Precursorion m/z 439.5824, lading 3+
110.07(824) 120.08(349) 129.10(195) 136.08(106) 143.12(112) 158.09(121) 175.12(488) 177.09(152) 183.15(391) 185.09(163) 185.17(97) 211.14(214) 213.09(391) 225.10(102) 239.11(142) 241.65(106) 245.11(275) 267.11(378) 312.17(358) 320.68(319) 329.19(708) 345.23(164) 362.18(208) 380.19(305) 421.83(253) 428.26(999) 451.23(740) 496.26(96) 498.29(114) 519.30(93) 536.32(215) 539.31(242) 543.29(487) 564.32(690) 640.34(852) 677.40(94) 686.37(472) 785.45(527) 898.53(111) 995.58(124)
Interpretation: HELALLPDVPGR (almost certain, 99%)
Formula: C59H97N17O17
Theoretical neutral mass: 1315.7248 Da
Error: +0.4 ppm
Explained intensity: 71%
Backbone bonds with an ion: 9 of 11
Protein: Nonaprenyl diphosphate synthase (grcC1, O06428)
Location: 309-320
Precursor neutral mass: 1315.725 Da
Stretches of unproven order: H1-E2, P10-G11
Peak annotations:
110.07(824)(H immonium) 120.08(349)(?) 129.10(195)(?) 136.08(106)(?) 143.12(112)(?) 158.09(121)(y1-NH3) 175.12(488)(y1) 177.09(152)(?) 183.15(391)(int LP-CO) 185.09(163)(int PD-CO) 185.17(97)(?) 211.14(214)(int LP) 213.09(391)(int PD) 225.10(102)(?) 239.11(142)(a2) 241.65(106)(?) 245.11(275)(?) 267.11(378)(b2) 312.17(358)(y3-NH3) 320.68(319)(y6^2) 329.19(708)(y3) 345.23(164)(?) 362.18(208)(b3-H2O) 380.19(305)(b3) 421.83(253)(?) 428.26(999)(y4) 451.23(740)(b4) 496.26(96)(?) 498.29(114)(?) 519.30(93)(?) 536.32(215)(a5) 539.31(242)(?) 543.29(487)(y5) 564.32(690)(b5) 640.34(852)(y6) 677.40(94)(b6) 686.37(472)(?) 785.45(527)(?) 898.53(111)(?) 995.58(124)(?)
Probable co-eluting peptide: VSHPIVFGHAVR, charge 3, m/z 440.25; its peaks: 345.23 = y3, 539.31 = y5, 686.37 = y6, 785.45 = y7, 898.53 = y8, 995.58 = y9

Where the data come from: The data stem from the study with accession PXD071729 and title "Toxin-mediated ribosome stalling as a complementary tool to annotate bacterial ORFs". The sample originates from Mycobacterium tuberculosis H37Rv. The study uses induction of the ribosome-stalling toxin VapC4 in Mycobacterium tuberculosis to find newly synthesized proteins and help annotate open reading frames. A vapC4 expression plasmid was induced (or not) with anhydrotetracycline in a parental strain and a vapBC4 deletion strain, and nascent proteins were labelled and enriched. The protease here was trypsin. MS/MS acquired on Orbitrap Eclipse.